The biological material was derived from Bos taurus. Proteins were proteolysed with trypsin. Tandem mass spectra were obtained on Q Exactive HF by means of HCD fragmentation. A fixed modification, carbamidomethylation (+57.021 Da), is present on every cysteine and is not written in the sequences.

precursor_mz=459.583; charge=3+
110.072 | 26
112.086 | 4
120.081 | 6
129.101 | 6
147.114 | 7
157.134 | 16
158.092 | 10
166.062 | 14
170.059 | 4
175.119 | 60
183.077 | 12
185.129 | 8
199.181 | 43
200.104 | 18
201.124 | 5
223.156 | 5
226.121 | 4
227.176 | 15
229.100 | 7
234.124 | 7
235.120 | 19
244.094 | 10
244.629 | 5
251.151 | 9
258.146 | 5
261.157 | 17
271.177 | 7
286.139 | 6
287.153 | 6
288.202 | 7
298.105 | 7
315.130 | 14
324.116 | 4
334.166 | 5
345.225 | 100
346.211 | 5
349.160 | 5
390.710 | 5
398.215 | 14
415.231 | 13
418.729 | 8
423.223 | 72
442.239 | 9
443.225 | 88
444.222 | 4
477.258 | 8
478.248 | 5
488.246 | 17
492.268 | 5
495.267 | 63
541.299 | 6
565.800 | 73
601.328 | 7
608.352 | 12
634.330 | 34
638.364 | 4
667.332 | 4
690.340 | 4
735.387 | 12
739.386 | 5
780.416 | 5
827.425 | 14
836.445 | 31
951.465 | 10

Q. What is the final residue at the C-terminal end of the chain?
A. Lysine (K)

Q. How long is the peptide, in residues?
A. Number of residues: 12.

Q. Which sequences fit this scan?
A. ILAQDPMLPHNK - 99%

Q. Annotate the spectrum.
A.
495.27,y4
199.18,a2
836.45,y7
110.07,H immonium
261.16,y2
227.18,b2
398.22,y3
315.13,int AQD
608.35,y5
951.47,y8
418.73,y7 2+
477.26,y4-H2O
147.11,y1
541.30,b5
129.10,y1-H2O
478.25,y4-NH3
349.16,int PHN
739.39,y6
690.34,int PMLPHN

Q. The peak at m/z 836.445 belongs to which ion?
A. m/z 836.445, ion y7, the last 7 residues (PMLPHNK), charge 1+.